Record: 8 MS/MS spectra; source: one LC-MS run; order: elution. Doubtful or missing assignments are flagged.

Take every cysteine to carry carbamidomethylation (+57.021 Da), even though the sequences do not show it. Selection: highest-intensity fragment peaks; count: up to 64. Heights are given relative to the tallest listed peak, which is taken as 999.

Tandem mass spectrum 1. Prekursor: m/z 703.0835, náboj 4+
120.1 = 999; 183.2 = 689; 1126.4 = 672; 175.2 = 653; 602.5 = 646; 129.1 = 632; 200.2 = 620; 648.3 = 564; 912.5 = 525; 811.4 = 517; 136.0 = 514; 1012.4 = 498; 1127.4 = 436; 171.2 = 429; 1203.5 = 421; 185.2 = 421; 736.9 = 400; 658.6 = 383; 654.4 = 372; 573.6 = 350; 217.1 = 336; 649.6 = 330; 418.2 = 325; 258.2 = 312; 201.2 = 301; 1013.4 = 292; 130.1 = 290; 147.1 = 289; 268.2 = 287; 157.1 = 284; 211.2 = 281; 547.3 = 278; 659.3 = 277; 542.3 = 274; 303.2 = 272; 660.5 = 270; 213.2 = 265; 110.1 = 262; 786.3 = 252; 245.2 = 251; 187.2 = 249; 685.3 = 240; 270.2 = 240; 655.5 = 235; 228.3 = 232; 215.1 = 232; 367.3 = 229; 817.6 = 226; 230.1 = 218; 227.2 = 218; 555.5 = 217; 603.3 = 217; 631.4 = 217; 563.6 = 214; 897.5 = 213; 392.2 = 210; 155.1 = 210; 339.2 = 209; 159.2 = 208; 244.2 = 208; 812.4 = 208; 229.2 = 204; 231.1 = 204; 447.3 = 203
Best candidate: [Carbamyl]-YRYEQDDNPLGVIGSFTYTEKDR
Est. probability: 55%
Alternatives: none of these 45%
Precursor neutral mass: 2808.305 Da
Peak identities: 120.1 -> F immonium, 175.2 -> y1, 602.5 -> y10^2+, 648.3 -> y5, 912.5 -> y7, 811.4 -> y6, 136.0 -> Y immonium, 1203.5 -> y10, 736.9 -> y13^2+, 658.6 -> y11^2+, 418.2 -> y3, 157.1 -> y1-18, 547.3 -> y4, 392.2 -> b5^2+, 812.4 -> y6 isotope

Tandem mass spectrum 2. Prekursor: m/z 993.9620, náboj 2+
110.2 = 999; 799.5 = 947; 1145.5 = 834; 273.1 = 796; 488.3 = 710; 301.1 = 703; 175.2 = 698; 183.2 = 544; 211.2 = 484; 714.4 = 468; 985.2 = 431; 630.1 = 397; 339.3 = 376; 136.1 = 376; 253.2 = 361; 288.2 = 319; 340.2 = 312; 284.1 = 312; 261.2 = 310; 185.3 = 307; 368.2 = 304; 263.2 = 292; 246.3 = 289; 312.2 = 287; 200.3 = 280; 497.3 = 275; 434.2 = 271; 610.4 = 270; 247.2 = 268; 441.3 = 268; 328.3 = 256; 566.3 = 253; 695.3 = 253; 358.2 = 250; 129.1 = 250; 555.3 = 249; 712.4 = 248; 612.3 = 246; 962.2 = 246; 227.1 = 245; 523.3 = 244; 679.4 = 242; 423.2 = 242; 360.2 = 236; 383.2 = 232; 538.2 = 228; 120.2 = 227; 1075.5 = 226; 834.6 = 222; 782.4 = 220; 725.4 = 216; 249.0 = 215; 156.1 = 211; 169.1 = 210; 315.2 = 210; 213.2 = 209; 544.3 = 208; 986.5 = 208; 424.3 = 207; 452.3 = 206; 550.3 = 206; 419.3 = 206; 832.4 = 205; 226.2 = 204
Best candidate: HDDFDLNW[Dioxidation]IPVDAIER
Est. probability: 85%
Alternatives: none of these 15%
Modifications: dioxidation on W8
Backbone bonds with an ion: 7 of 15
Precursor neutral mass: 1985.909 Da
Peak identities: 799.5 -> y7, 488.3 -> y4, 175.2 -> y1, 985.2 -> prec-18^2+, 630.1 -> b5, 253.2 -> b2, 368.2 -> b3, 497.3 -> b4-18, 612.3 -> b5-18, 679.4 -> y11^2+, 538.2 -> b8^2+, 120.2 -> F immonium, 1075.5 -> b8, 782.4 -> y7-17, 725.4 -> b6-18

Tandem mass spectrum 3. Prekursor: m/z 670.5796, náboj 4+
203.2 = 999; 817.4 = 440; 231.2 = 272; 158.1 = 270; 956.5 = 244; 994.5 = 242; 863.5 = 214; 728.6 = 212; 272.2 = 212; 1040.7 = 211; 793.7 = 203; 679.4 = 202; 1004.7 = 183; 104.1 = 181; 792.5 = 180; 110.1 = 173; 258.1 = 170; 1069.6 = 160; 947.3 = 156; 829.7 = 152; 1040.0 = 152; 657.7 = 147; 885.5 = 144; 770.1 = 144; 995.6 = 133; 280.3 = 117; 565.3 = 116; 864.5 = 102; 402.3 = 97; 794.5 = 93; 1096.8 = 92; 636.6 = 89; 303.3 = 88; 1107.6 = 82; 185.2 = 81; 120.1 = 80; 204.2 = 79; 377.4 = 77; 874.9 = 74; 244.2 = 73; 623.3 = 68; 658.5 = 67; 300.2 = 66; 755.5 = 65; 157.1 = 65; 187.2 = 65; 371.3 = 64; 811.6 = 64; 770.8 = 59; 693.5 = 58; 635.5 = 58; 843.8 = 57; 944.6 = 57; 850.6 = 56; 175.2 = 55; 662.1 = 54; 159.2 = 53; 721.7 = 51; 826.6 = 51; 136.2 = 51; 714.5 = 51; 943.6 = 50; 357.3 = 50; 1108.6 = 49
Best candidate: MVADALADFSREEHLMALNYVAGR
Est. probability: 99%
Modifications: none
Backbone bonds with an ion: 14 of 23
Precursor neutral mass: 2678.289 Da
Peak identities: 203.2 -> a2, 817.4 -> y22^3+, 231.2 -> b2, 158.1 -> y1-17, 994.5 -> y9, 863.5 -> y8, 679.4 -> y6, 1004.7 -> y17^2+, 104.1 -> M immonium, 792.5 -> y7, 110.1 -> H immonium, 947.3 -> y16^2+, 1040.0 -> y18^2+, 995.6 -> y9 isotope, 565.3 -> y5, 864.5 -> y8 isotope, 402.3 -> y4, 1096.8 -> y19^2+, 303.3 -> y3, 1107.6 -> y10, 120.1 -> F immonium, 157.1 -> y1-18, 944.6 -> b17^2+, 175.2 -> y1, 136.2 -> Y immonium, 1108.6 -> y10 isotope

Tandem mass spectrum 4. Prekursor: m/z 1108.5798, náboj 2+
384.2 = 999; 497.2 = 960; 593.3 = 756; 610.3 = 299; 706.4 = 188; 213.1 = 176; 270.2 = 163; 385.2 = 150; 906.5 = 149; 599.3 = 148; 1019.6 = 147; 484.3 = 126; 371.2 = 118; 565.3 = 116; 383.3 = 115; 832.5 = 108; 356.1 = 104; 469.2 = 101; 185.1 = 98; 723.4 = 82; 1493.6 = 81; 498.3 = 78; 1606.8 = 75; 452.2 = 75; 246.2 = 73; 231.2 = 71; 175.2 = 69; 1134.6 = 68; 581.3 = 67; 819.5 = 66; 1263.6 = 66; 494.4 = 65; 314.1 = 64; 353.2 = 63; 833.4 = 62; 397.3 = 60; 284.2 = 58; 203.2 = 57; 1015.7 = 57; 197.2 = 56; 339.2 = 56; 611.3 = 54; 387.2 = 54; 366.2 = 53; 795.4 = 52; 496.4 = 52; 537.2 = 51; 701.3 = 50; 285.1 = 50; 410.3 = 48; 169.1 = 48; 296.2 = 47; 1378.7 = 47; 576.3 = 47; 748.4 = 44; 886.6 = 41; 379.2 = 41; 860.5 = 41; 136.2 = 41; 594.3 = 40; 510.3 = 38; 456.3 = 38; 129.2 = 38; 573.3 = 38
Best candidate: [Delta:H(2)C(2)]-DAGNIIIDDEDISLLPLHAR
Est. probability: 90%
Modifications: an acetaldehyde adduct on the N-terminus
Backbone bonds with an ion: 18 of 19
Precursor neutral mass: 2215.145 Da
Peak identities: 384.2 -> b4, 497.2 -> b5, 593.3 -> y5, 610.3 -> b6, 706.4 -> y6, 213.1 -> b2, 270.2 -> b3, 385.2 -> b4 isotope, 906.5 -> y8, 1019.6 -> y9, 383.3 -> y3, 356.1 -> a4, 469.2 -> a5, 185.1 -> a2, 723.4 -> b7, 1493.6 -> y13 or b14-17, 498.3 -> b5 isotope, 246.2 -> y2, 175.2 -> y1, 1134.6 -> y10, 819.5 -> y7, 1263.6 -> y11, 611.3 -> b6 isotope, 496.4 -> y4, 1378.7 -> y12, 576.3 -> y5-17, 860.5 -> y15^2+, 594.3 -> y5 isotope

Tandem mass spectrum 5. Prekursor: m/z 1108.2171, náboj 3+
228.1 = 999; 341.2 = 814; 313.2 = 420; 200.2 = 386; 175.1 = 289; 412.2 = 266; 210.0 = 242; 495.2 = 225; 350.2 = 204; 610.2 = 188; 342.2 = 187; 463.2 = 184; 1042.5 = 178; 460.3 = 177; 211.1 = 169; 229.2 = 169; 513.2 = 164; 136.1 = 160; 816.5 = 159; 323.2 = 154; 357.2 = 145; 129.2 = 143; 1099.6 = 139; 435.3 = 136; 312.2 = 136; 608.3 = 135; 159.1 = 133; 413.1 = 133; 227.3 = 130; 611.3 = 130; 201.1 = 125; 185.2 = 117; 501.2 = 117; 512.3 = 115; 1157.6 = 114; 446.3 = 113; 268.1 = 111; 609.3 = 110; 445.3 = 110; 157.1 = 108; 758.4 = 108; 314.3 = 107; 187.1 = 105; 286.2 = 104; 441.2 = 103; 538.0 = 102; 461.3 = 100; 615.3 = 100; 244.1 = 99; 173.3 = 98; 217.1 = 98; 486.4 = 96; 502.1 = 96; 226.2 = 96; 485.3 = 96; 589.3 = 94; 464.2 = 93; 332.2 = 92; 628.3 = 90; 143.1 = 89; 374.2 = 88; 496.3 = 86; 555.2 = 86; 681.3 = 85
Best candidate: [Acetyl]-NALATLAQDQEASLGDNKPADDLLNLEGLDR
Est. probability: 40%
Alternatives: none of these 60%
Precursor neutral mass: 3321.629 Da
Peak identities: 228.1 -> b2, 341.2 -> b3, 313.2 -> a3, 200.2 -> a2, 175.1 -> y1, 412.2 -> b4, 495.2 -> b5-18, 1042.5 -> y9, 460.3 -> y4, 513.2 -> b5, 816.5 -> y7, 323.2 -> b3-18, 129.2 -> a1, 608.3 -> b6-18, 1157.6 -> y10, 157.1 -> b1, 485.3 -> a5, 589.3 -> y5

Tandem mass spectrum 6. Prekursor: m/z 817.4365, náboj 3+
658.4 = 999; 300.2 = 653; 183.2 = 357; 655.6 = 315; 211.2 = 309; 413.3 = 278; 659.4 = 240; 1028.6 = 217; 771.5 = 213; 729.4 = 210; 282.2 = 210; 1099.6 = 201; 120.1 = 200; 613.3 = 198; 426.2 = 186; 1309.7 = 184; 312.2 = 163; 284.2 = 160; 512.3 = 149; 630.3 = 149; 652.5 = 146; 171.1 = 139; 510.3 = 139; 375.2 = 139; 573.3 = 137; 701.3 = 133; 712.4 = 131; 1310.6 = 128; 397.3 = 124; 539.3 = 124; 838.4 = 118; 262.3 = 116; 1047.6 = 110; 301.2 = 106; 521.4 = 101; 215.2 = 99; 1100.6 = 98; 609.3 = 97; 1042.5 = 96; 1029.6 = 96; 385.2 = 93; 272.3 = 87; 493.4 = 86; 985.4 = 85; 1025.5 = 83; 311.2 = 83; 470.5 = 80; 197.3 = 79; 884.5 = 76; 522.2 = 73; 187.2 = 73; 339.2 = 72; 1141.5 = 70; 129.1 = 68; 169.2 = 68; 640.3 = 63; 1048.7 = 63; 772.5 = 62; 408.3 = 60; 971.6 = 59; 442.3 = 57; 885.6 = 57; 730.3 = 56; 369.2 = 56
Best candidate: [Delta:H(2)C(2)]-SGELPVDNFGVPLAGSLIPWIDK
Est. probability: 85%
Alternatives: none of these 15%
Modifications: an acetaldehyde adduct on the N-terminus
Backbone bonds with an ion: 17 of 22
Precursor neutral mass: 2449.288 Da
Peak identities: 658.4 -> y5, 300.2 -> b3, 655.6 -> y12^2+, 413.3 -> b4, 659.4 -> y5 isotope, 1028.6 -> y9, 771.5 -> y6, 1099.6 -> y10, 120.1 -> F immonium, 1309.7 -> y12, 171.1 -> b2, 510.3 -> b5, 375.2 -> y3, 712.4 -> b14^2+, 1310.6 -> y12 isotope, 838.4 -> b8, 262.3 -> y2, 1100.6 -> y10 isotope, 609.3 -> b6, 1042.5 -> b10, 1029.6 -> y9 isotope, 385.2 -> a4, 493.4 -> b9^2+, 985.4 -> b9, 1025.5 -> b10-17, 884.5 -> y7, 1141.5 -> b11, 129.1 -> y1-18, 640.3 -> y5-18, 772.5 -> y6 isotope, 971.6 -> y8

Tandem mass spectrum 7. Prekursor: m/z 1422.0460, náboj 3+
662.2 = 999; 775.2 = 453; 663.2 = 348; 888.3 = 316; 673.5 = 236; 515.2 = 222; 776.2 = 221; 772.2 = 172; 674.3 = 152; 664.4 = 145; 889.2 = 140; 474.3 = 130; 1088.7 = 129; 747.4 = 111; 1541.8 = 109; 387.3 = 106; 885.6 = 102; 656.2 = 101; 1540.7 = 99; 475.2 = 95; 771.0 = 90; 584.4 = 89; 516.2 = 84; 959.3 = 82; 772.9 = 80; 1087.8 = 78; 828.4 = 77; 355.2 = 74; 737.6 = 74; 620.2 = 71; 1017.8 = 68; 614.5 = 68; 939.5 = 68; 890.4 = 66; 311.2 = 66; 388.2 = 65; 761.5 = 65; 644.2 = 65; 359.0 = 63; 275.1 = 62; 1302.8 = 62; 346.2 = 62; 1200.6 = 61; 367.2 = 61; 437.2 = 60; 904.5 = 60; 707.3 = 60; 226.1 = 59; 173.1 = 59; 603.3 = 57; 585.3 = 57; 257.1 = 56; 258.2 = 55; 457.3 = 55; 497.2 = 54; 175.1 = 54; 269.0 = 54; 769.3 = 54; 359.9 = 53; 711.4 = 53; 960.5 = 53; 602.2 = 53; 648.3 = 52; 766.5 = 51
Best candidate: CGDAQMLLAEEQ[Deamidated]TQLAHLNNTAVTIPAATLSDLVAQQAQK
Est. probability: 25%
Alternatives: CGDAQMLLAEEQTQLAHLN[Deamidated]NTAVTIPAATLSDLVAQQAQK 20%; CGDAQMLLAEEQTQLAHLNN[Deamidated]TAVTIPAATLSDLVAQQAQK 20%; CGDAQMLLAEEQTQLAHLNNTAVTIPAATLSDLVAQQAQK at M+1 15%; none of these 20%
Precursor neutral mass: 4263.116 Da
Peak identities, taking the likeliest candidate: 673.5 -> y6, 515.2 -> b5-17, 772.2 -> y7, 474.3 -> y4, 1541.8 -> y15 isotope, 885.6 -> y8, 656.2 -> y6-17, 1540.7 -> y15, 771.0 -> y15^2+, 584.4 -> y5-18, 516.2 -> b5-17 isotope, 275.1 -> y2, 346.2 -> y3, 257.1 -> y2-18, 457.3 -> y4-17, 960.5 -> b9, 602.2 -> y5

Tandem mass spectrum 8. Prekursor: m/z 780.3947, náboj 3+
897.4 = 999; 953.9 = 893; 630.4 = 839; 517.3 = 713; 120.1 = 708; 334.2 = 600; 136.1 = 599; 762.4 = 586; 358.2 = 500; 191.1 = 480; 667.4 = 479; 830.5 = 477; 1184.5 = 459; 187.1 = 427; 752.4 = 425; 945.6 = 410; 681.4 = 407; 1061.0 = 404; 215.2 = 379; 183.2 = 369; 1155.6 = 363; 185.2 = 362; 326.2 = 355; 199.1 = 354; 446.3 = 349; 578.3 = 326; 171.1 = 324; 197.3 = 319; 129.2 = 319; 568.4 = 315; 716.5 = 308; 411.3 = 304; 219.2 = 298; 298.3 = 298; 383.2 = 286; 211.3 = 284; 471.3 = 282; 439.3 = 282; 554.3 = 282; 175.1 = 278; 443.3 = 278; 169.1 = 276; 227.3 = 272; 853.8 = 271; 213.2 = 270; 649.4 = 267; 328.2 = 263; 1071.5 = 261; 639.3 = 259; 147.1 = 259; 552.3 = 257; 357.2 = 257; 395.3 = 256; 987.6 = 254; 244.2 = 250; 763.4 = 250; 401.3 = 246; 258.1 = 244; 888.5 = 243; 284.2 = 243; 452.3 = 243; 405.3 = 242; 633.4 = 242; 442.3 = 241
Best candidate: AFDVLSDDDALPLDSLLAAISR with a sodium ion in place of a proton (+21.982 Da) (unlocalised)
Est. probability: 90%
Precursor neutral mass: 2338.162 Da
Peak identities: 897.4 -> y17^2+, 953.9 -> y18^2+, 630.4 -> y6, 517.3 -> y5, 120.1 -> F immonium, 334.2 -> b3, 191.1 -> a2, 830.5 -> y8, 1184.5 -> b11, 945.6 -> y9, 1061.0 -> y20^2+, 1155.6 -> y11, 446.3 -> y4, 578.3 -> y11^2+, 219.2 -> b2, 175.1 -> y1, 443.3 -> b8^2+, 853.8 -> y16^2+, 1071.5 -> b10, 357.2 -> y3-18, 244.2 -> y2-18, 888.5 -> y17-18^2+, 405.3 -> a4, 633.4 -> b6

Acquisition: Cells pelleted, boiled in SDS buffer, separated on 12% SDS-PAGE, each lane cut into six slices, reduced (TCEP), alkylated (iodoacetamide), trypsin digested in gel; HPLC-ESI-MS/MS on Orbitrap Fusion Lumos. Conditions of this sample: organism: Salmonella enterica serovar Typhimurium; material: cells; medium: M9CA medium with glucose. Proteins were proteolysed with trypsin. Note that the instrument was Orbitrap Fusion Lumos. Low-resolution MS/MS; allow 0.5 m/z on fragment masses.